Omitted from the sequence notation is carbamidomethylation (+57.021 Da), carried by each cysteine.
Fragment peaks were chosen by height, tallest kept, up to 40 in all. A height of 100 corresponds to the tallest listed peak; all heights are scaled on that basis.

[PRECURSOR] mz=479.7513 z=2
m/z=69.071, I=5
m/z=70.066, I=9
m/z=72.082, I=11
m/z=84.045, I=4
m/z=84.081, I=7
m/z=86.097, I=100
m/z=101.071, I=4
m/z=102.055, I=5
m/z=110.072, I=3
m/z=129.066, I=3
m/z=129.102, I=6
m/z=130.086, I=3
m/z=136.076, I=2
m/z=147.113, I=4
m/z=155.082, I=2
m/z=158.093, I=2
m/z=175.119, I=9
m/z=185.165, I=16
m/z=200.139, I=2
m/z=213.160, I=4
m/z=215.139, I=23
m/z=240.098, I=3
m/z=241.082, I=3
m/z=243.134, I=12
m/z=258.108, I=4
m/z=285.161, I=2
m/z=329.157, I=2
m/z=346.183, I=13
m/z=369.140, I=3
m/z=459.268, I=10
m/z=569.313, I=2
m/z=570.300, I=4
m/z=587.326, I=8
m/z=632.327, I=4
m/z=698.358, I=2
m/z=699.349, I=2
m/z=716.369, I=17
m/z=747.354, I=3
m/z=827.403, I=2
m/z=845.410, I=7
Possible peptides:
1) IEEQLGNR (confidence 99%)
PTMs: none | Formula: C39H67N13O15 | Mass error: +0.1 ppm | Explained intensity: 71% | Backbone bonds with an ion: 6 of 7 | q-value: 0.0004 | Order not shown by the fragments: G6-N7
Annotated peaks: {"84.05": "imm. E-H2O", "86.10": "imm. L/I", "101.07": "imm. Q", "102.06": "imm. E", "158.09": "y1-NH3", "175.12": "y1", "215.14": "a2", "240.10": "int EQ-H2O", "243.13": "b2", "258.11": "int EQ", "329.16": "y3-NH3", "346.18": "y3", "459.27": "y4", "570.30": "y5-NH3", "587.33": "y5", "698.36": "y6-H2O", "699.35": "y6-NH3", "716.37": "y6", "827.40": "y7-H2O", "845.41": "y7"}

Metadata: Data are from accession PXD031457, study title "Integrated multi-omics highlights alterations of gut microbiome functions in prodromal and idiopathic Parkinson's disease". Enzyme: trypsin. Spectra were acquired on Q Exactive HF.